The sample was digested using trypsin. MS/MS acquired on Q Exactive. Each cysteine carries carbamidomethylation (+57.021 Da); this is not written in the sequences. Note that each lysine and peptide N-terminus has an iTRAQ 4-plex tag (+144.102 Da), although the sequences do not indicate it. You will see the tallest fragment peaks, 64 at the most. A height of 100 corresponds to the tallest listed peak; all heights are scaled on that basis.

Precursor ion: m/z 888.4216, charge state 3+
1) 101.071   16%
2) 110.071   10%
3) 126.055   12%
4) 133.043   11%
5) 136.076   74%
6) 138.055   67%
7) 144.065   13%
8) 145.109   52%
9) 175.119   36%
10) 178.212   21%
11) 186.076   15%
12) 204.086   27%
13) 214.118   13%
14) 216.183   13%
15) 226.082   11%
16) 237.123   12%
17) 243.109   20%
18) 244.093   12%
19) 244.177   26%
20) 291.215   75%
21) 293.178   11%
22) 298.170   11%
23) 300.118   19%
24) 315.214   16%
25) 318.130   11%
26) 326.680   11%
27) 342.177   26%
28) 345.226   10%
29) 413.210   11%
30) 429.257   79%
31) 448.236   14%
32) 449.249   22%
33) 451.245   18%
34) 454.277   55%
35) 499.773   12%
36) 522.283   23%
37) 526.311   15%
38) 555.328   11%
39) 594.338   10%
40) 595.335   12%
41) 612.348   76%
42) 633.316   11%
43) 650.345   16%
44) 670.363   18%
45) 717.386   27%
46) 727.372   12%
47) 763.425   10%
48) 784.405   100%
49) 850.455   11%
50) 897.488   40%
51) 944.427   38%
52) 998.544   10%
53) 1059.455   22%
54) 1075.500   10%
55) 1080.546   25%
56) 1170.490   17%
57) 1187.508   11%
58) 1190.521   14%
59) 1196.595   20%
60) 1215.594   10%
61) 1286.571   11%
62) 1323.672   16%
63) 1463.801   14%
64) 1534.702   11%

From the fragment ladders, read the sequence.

With a charge of 3+, the precursor at m/z 888.4216 amounts to 2662.243 Da as a neutral molecule.

In the y series, reading runs from the C-terminus and begins at water plus a proton (19.018):
y1 291.215: +272.197 = K(+144.10)
y2 454.277: +163.062 = Y
y3 555.328: +101.051 = T
y4 612.348: +57.020 = G
y5 727.372: +115.024 = D
y7 944.427: +217.055 = a gap that could be C(+57.02) + G
y8 1059.455: +115.028 = D
y9 1187.508: +128.053 = Q
y10 1286.571: +99.063 = V
Step from the final y ion to the whole peptide (MH+): 1376.68 = residues left unassigned

b ions read from the N-terminal end; the starting point is a proton (1.007):
b1 244.177: +243.170 = V with the terminal +144.10
b2 315.214: +71.037 = A
b3 429.257: +114.043 = N
b4 526.311: +97.054 = P
b6 670.363: +144.052 = a gap that could be G + S
b7 784.405: +114.042 = N
b8 897.488: +113.083 = L/I
b9 998.544: +101.056 = T

Joining the ladders at b 998.544 and y 1286.571: 379.14 = residues left unassigned

So far the sequence reads VANP[144.052]NLT[379.14]VQD[217.055]DGTYK, with masses in place of the unread parts. Mass does not tell L from I, so L stands for either.

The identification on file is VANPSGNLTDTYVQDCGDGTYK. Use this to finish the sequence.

The gap of 144.052 is SG, calculated 144.053.
The gap of 379.14 is DTY, calculated 379.138.
The gap of 217.055 is C[+57.0215]G, calculated 217.052.
The whole peptide comes to 2662.242 Da, against 2662.243 measured.

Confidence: 98%
Marked peaks:
291.215,y1
454.277,y2
555.328,y3
612.348,y4
727.372,y5
944.427,y7
1059.455,y8
1187.508,y9
1286.571,y10
244.177,b1
315.214,b2
429.257,b3
526.311,b4
670.363,b6
784.405,b7
897.488,b8
998.544,b9
594.338,y4-H2O
1170.490,y9-NH3
595.335,b5-H2O
1196.595,b11-H2O
216.183,a1
244.093,int(QD)
300.118,int(TDT-H2O)
318.130,int(TDT)
101.071,imm. Q
133.043,imm. C(cam)
136.076,imm. Y
145.109,tag ion